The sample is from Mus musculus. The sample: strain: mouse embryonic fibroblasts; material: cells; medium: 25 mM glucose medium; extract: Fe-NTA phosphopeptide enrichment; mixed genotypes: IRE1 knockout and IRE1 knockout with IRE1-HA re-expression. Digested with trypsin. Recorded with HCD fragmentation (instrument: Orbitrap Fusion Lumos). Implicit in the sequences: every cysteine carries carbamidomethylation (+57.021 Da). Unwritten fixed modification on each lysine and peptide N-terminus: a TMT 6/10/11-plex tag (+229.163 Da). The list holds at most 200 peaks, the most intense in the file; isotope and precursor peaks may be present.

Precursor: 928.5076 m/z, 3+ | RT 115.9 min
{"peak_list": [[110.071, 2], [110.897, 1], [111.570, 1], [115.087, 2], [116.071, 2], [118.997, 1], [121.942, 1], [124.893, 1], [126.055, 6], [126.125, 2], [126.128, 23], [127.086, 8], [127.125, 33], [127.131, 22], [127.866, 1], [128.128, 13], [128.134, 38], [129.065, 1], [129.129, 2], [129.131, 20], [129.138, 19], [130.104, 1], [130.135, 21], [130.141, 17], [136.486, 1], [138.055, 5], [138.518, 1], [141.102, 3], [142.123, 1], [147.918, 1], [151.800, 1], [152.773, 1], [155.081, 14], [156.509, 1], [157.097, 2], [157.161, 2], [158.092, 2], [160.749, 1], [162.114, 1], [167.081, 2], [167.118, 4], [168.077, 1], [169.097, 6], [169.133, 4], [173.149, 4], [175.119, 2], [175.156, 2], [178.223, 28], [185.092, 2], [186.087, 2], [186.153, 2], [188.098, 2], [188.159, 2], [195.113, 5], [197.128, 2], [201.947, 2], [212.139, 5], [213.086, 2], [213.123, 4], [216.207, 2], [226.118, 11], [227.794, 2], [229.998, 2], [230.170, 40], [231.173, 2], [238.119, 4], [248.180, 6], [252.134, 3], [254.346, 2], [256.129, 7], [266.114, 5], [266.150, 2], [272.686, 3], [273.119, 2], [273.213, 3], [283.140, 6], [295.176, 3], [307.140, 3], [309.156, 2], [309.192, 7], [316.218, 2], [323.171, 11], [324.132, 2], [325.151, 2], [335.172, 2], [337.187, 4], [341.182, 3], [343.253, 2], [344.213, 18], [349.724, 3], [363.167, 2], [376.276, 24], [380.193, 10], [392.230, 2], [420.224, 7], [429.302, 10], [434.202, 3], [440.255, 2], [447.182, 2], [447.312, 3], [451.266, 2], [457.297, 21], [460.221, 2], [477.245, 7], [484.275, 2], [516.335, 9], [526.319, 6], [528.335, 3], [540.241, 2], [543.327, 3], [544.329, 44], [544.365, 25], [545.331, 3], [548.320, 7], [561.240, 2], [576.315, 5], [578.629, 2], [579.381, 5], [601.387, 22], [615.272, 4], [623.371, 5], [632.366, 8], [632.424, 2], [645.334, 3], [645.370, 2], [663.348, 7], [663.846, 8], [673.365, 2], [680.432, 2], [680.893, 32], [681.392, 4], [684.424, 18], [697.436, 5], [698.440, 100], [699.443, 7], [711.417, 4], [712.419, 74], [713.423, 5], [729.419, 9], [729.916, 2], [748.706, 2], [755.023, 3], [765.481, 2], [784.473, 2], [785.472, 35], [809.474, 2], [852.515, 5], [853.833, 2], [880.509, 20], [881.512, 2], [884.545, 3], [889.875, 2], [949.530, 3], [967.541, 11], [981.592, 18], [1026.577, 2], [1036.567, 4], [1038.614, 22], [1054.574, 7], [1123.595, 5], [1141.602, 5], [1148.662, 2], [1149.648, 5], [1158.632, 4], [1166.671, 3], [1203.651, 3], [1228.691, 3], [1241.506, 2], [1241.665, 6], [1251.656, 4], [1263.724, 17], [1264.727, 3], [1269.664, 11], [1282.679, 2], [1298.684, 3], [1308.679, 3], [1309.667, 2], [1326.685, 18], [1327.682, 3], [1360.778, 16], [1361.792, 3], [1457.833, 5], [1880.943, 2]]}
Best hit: NLSPAPASSSQGPPPQGPVSPGPAK (prob. 99%)
Modifications: only the fixed ones | Monoisotopic mass: 2782.5019 Da | Error: -0.3 ppm | Backbone bonds with an ion: 23 of 24 | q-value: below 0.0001 | Residues whose order the peaks leave open: P4-A5
Assignments: reporter ion 126.125, reporter ion 126.128, int(GP-CO) 127.086, reporter ion 127.125, reporter ion 127.131, reporter ion 128.128, reporter ion 128.134, reporter ion 129.129, reporter ion 129.131, reporter ion 129.138, reporter ion 130.135, reporter ion 130.141, int(PA-CO) 141.102, int(GP) 155.081, int(SP-CO) 157.097, int(QG-CO) 158.092, int(SP-H2O) 167.081, int(PP-CO) 167.118, int(PA) 169.097, int(PV-CO) 169.133, int(SP) 185.092, int(QG) 186.087, int(PP) 195.113, int(PV) 197.128, int(PQ) 226.118, whole tag 230.170, whole tag+i 231.173, int(SPA-H2O) 238.119, int(GPP) 252.134, int(SPA) 256.129, int(PAP) 266.150, y3(2+) 272.686, int(SQG) 273.119, int(QGP) 283.140, a1 316.218, int(PPQ) 323.171, int(PAPA) 337.187, int(GPVS) 341.182, b1 344.213, y5(2+) 349.724, y1 376.276, int(QGPP) 380.193, int(PPPQ) 420.224, a2 429.302, y2 447.312, b2 457.297, int(PPPQG) 477.245, a3 516.335, b3-H2O 526.319, b3 544.329, y3 544.365, b3+i 545.331, int(PPQGPV) 576.315, y4 601.387, b4-H2O 623.371, y11(2+) 632.366, y12(2+) 680.893, y12(2+)+i 681.392, a5 684.424, y5 698.440, y5+i 699.443, b5 712.419, b5+i 713.423, y13(2+) 729.419, y13(2+)+i 729.916, y6 785.472, b6 809.474, a7 852.515, b7 880.509, b7+i 881.512, y7 884.545, b8-H2O 949.530, b8 967.541, y8 981.592, a9 1026.577, y9 1038.614, b9 1054.574, b10-H2O 1123.595, b10 1141.602, y10-H2O 1148.662, y10-NH3 1149.648, y10 1166.671, a11 1241.665, b11-H2O 1251.656, y11 1263.724, y11+i 1264.727, b11 1269.664, a12 1298.684, b12-H2O 1308.679, b12 1326.685, b12+i 1327.682, y12 1360.778, y12+i 1361.792, y13 1457.833